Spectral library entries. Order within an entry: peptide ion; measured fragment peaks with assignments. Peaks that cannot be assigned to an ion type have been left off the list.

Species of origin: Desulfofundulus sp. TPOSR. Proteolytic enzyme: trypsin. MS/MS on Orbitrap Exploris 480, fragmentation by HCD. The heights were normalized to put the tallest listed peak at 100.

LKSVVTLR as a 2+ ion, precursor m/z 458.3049
112.087	2	immonium R-NH3
175.120	17	y1
187.108	3	SV internal
215.140	10	TL internal
225.160	2	b2-NH3
242.187	8	b2
311.209	2	b3-H2O
337.710	57	y6++
372.228	2	y3-NH3
389.254	3	y3
393.244	4	y7-NH3++
401.762	13	y7++
449.299	3	precursor-H2O++
488.322	10	y4
587.391	10	y5
656.409	5	y6-H2O
657.388	8	y6-NH3
674.421	100	y6
802.514	4	y7
Reliability: firm

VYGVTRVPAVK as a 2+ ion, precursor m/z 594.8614
129.103	28	y1-H2O
130.087	20	y1-NH3
136.076	52	immonium Y
147.113	49	y1
169.098	3	PA internal
235.145	72	a2
245.131	4	b2-H2O
246.182	14	y2
263.140	20	b2
268.168	4	VPA internal
320.162	19	b3
414.272	18	y4
463.796	9	y9++
472.271	5	b9++
545.327	45	y10++
669.442	3	y6
676.384	9	b6
747.458	5	a7
752.481	3	y7-H2O
770.491	23	y7
775.449	17	b7
869.566	6	y8
915.550	11	a9
926.583	100	y9
943.540	50	b9
1014.618	18	a10
1042.608	41	b10
1089.646	28	y10
Reliability: firm

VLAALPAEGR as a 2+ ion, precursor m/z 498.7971
115.087	9	AA-CO internal
143.082	8	AA internal
175.120	14	y1
185.165	48	a2
213.161	36	b2
232.141	7	y2
256.168	16	LAA internal
265.141	7	y5++
284.198	22	b3
327.241	5	a4
355.236	15	b4
512.248	6	y5-NH3
529.275	100	y5
642.360	24	y6
713.396	32	y7
784.434	97	y8
897.519	7	y9
Reliability: firm

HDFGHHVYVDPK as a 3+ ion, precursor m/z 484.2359
101.108	4	immonium K
110.072	64	immonium H
129.103	31	y1-H2O
130.087	9	y1-NH3
136.076	5	immonium Y
147.114	24	y1
226.156	14	y2-H2O
235.146	6	VY-CO internal
237.136	5	HV internal
244.167	100	y2
253.094	17	b2
263.141	7	VY internal
366.156	39	b6++
378.167	5	YVD internal
406.684	4	b7-H2O++
415.690	32	b7++
497.221	17	b8++
546.758	5	b9++
566.250	8	a5
594.244	29	b5
604.269	27	b10++
621.321	5	y5
731.305	8	b6
830.376	7	b7
Reliability: firm

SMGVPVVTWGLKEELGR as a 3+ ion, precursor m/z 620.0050
102.056	3	immonium E
159.092	11	immonium W
169.134	16	VP-CO internal
175.119	4	y1
191.086	23	a2
197.129	21	VP internal
201.124	4	VT internal
219.081	22	b2
276.103	49	b3
296.199	10	VPV internal
347.176	17	a4
375.172	5	b4
397.246	7	PVVT internal
474.270	3	y4
544.298	8	y9++
594.819	12	y10++
603.314	6	y5
635.358	3	y11-H2O++
644.359	24	y11++
693.895	9	y12++
731.404	8	y6
733.411	5	y13-H2O++
742.420	100	y13++
820.464	10	y15++
844.485	6	y7
901.513	24	y8
1087.589	17	y9
1188.645	26	y10
1287.712	13	y11
Reliability: firm